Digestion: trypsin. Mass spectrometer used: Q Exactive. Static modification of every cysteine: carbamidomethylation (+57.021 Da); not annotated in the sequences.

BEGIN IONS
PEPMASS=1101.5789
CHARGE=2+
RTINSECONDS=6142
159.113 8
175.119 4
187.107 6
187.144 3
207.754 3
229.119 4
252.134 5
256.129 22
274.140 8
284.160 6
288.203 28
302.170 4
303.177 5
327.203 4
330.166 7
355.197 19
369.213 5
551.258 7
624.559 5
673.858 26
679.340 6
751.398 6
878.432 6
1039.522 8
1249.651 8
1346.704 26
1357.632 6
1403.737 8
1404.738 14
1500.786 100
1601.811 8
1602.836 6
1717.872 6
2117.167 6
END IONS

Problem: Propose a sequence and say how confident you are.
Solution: SVSVLDTPGPPINFVFEDIR, probability 0.99

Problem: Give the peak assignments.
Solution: 1500.786 [y13] | 288.203 [y2] | 1346.704 [y11] | 673.858 [y11^2+] | 256.129 [b3-18] | 355.197 [b4-18] | 274.140 [b3] | 1039.522 [y8] | 1249.651 [y10] | 159.113 [a2] | 1403.737 [y12] | 330.166 [LDT internal] | 679.340 [y5] | 187.107 [b2] | 252.134 [PGP internal] | 175.119 [y1] | 229.119 [LD internal]

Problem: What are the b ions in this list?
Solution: b2 and b3.

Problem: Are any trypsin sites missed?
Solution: None were missed.

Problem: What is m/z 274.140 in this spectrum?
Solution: The peak at m/z 274.140 belongs to b3, i.e. the first 3 residues (SVS), charge 1+.